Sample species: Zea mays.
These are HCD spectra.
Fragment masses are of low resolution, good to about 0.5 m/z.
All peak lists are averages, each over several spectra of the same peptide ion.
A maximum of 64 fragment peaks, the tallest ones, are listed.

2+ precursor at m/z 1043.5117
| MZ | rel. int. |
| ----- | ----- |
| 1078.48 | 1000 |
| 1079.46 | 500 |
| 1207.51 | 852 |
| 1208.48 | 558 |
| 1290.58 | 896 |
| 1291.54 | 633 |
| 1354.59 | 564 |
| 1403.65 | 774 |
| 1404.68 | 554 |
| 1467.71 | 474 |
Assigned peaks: 1078.48 y9; 1207.51 y10; 1354.59 y11; 1467.71 y12; 1079.46 y9 M+1; 1208.48 y10 M+1
ID: VKDYLLM[Oxidation]EEEFVAAQER
Estimated probability: 90%
Modified residues: oxidation on M7; Chemical formula: C92H144N22O31S; Calculated monoisotopic mass: 2085.0089 Da; Bonds covered: 4 of 16